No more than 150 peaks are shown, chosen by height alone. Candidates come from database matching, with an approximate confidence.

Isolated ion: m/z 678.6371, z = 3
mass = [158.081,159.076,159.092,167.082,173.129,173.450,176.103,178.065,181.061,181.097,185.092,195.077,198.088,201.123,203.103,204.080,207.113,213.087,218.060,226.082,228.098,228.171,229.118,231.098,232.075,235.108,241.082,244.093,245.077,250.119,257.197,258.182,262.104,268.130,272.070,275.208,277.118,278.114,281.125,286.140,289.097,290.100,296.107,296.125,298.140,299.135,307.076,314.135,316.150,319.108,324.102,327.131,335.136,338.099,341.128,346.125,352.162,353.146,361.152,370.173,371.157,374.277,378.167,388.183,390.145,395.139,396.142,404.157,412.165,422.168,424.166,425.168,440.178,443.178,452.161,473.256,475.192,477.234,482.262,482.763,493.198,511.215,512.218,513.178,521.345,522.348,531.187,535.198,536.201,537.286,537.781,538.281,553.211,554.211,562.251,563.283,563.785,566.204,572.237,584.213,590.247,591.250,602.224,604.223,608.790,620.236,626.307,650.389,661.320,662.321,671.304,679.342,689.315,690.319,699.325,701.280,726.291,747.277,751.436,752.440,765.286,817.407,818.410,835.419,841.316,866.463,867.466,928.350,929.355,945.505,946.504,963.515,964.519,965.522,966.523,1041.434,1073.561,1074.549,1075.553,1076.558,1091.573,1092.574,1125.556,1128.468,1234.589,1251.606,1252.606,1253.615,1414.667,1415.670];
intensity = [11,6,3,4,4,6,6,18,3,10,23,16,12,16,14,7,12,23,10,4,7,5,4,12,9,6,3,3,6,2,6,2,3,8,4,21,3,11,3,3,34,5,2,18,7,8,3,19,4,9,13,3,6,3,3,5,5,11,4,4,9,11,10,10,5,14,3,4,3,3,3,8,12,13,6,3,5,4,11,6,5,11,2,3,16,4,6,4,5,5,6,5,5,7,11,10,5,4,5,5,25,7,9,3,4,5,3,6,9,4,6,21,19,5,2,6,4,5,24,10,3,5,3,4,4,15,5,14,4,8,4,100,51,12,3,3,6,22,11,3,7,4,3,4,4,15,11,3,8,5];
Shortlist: {"ETTGC[Carbamidomethyl]AYC[Carbamidomethyl]QPDTEFVKK": 0.99}
PTMs: carbamidomethylation on C5 and carbamidomethylation on C8 | Molecular formula: C86H132N22O31S2 | Mass error: +1.2 ppm | Share of listed intensity explained: 55% | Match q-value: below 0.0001 | Protein's organism: Fusobacterium nucleatum | Precursor neutral mass: 2032.889 Da
Fragment assignments: 203.103 is a2, 213.087 is b2-H2O, 231.098 is b2, 257.197 is y2-H2O, 258.182 is y2-NH3, 275.208 is y2, 289.097 is internal GC[Carbamidomethyl]A, 290.100 is internal GC[Carbamidomethyl]A iso1, 314.135 is b3-H2O, 319.108 is internal TGC[Carbamidomethyl], 346.125 is internal DTE, 371.157 is b4-H2O, 374.277 is y3, 378.167 is internal TEF, 390.145 is internal TGC[Carbamidomethyl]A, 395.139 is internal C[Carbamidomethyl]AY, 396.142 is internal C[Carbamidomethyl]AY iso1, 443.178 is internal PDTE, 452.161 is internal YC[Carbamidomethyl]Q, 473.256 is y8-H2O^2, 477.234 is internal TEFV, 482.262 is y8^2, 482.763 is y8^2 iso1, 521.345 is y4, 522.348 is y4 iso1, 531.187 is b5-H2O, 537.286 is y9-H2O^2, 537.781 is y9-NH3^2, 538.281 is y9-NH3^2 iso1, 590.247 is internal PDTEF, 591.250 is internal PDTEF iso1, 602.224 is b6-H2O, 620.236 is b6, 626.307 is y10^2, 650.389 is y5, 689.315 is internal PDTEFV, 690.319 is internal PDTEFV iso1, 699.325 is y11-NH3^2, 751.436 is y6, 752.440 is y6 iso1, 765.286 is b7-H2O, 866.463 is y7, 867.466 is y7 iso1, 945.505 is y8-H2O, 946.504 is y8-H2O iso1, 963.515 is y8, 964.519 is y8 iso1, 965.522 is y8 iso2, 966.523 is y8 iso3, 1073.561 is y9-H2O, 1074.549 is y9-NH3, 1075.553 is y9-NH3 iso1, 1076.558 is y9-NH3 iso2, 1091.573 is y9, 1092.574 is y9 iso1, 1234.589 is y10-NH3, 1251.606 is y10, 1252.606 is y10 iso1, 1253.615 is y10 iso2, 1414.667 is y11, 1415.670 is y11 iso1

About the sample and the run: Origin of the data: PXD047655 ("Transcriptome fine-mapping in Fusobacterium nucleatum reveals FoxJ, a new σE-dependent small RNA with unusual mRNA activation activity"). Sampled organism(s): Fusobacterium nucleatum subsp. nucleatum ATCC 23726. Conditions of this sample: strain: ATCC 23726; material: cells; genome: NZ_CP028109.1. Cleaved with trypsin. These are HCD spectra acquired on Orbitrap Fusion.